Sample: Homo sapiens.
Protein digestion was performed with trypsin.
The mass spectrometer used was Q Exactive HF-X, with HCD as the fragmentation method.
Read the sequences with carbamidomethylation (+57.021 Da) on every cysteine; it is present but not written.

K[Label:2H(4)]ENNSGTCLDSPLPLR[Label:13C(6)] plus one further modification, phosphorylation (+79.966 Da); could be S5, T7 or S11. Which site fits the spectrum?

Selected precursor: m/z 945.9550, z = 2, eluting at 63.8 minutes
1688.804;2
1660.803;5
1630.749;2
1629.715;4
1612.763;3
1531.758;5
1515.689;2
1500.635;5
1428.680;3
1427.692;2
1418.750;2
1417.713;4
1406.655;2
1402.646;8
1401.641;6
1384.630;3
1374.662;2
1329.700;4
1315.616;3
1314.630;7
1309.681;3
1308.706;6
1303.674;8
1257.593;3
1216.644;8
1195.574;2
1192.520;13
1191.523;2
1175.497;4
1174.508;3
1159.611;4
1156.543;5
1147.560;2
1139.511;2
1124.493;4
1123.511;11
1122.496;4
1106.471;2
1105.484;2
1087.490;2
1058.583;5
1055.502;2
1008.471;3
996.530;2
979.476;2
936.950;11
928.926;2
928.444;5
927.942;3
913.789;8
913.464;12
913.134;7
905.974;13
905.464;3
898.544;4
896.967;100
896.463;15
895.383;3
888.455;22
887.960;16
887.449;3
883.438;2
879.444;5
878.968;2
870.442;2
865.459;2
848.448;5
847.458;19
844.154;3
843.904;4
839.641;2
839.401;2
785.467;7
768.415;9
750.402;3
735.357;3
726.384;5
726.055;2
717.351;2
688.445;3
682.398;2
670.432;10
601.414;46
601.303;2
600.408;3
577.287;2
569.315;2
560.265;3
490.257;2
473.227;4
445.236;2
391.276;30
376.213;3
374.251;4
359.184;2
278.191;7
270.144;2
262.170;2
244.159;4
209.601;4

A modification at S11 accounts for y6 at 768.415, b10 at 1123.511 and y9 at 1156.543, whereas one at T7 does not. Judged by y6 at 768.415, b10 at 1123.511 and y11 at 1314.630, the fit is to S11 and not to S5. Modification site S11, peptide K[Label:2H(4)]ENNSGTCLDS[Phospho]PLPLR[Label:13C(6)].

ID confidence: firm
Ions assigned:
m/z 244.159: b2-18
m/z 262.170: b2
m/z 359.184: b3-17
m/z 374.251: y3-17
m/z 376.213: b3
m/z 391.276: y3
m/z 473.227: b4-17
m/z 490.257: b4
m/z 560.265: b5-17
m/z 577.287: b5
m/z 601.414: y5
m/z 670.432: y6-98
m/z 717.351: b7-18
m/z 735.357: b7
m/z 750.402: y6-18
m/z 768.415: y6
m/z 785.467: y7-98
m/z 883.438: y7
m/z 895.383: b8
m/z 896.967: precursor-98^2
m/z 898.544: y8-98
m/z 936.950: precursor-18^2
m/z 979.476: y8-17
m/z 996.530: y8
m/z 1008.471: b9
m/z 1058.583: y9-98
m/z 1105.484: b10-18
m/z 1106.471: b10-17
m/z 1123.511: b10
m/z 1139.511: y9-17
m/z 1156.543: y9
m/z 1159.611: y10-98
m/z 1192.520: b11-98
m/z 1216.644: y11-98
m/z 1257.593: y10
m/z 1303.674: y12-98
m/z 1314.630: y11
m/z 1384.630: y12-17
m/z 1401.641: y12
m/z 1402.646: b13-98
m/z 1417.713: y13-98
m/z 1500.635: b13
m/z 1515.689: y13
m/z 1531.758: y14-98
m/z 1612.763: b15-98
m/z 1629.715: y14
m/z 1660.803: y15-98